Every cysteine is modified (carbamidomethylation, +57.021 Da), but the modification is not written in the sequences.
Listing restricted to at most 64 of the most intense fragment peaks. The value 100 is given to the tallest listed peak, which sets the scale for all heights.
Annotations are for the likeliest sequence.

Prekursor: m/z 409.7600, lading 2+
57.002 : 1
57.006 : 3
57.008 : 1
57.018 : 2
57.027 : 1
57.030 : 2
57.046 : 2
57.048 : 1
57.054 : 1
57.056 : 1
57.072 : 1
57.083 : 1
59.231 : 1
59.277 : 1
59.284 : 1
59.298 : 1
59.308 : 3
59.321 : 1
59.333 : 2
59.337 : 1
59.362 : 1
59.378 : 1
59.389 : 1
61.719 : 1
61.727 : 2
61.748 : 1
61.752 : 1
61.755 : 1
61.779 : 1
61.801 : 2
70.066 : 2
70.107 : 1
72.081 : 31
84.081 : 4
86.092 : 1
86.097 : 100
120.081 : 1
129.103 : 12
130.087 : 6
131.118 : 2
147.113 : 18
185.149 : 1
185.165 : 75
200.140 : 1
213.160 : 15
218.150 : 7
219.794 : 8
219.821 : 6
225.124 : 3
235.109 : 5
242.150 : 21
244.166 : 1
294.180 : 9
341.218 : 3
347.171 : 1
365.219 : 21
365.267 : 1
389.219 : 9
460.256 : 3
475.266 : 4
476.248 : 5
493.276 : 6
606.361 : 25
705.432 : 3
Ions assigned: [(86.097, "imm(L/I)"), (185.165, "a2"), (72.081, "imm(V)"), (606.361, "y5"), (365.219, "y3"), (242.150, "internal LQ"), (147.113, "y1"), (213.160, "b2"), (129.103, "y1-H2O"), (389.219, "internal LQF"), (218.150, "y2"), (130.087, "y1-NH3"), (493.276, "y4"), (476.248, "y4-NH3"), (84.081, "imm(K-NH3)"), (475.266, "y4-H2O"), (705.432, "y6"), (460.256, "internal LQFA"), (341.218, "internal VLQ"), (120.081, "imm(F)"), (347.171, "internal QFA"), (200.140, "y2-H2O")]
Interpretation: LVLQFAK (very high)
Modified residues: none
Formula: C40H67N9O9
Theoretical neutral mass: 817.5062 Da
Mass error: -0.9 ppm
Share of listed intensity explained: 82%
Backbone bonds with an ion: 6 of 6
Species: Drosophila melanogaster
Measured neutral mass: 817.505 Da
Order not shown by the fragments: none

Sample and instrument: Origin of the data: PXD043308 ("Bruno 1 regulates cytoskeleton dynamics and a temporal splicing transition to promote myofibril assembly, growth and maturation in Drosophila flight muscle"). Sample species: Drosophila melanogaster. Experimental condition: material: flight muscle. enzyme=trypsin. The mass spectrometer used was Q Exactive HF, with HCD as the fragmentation method.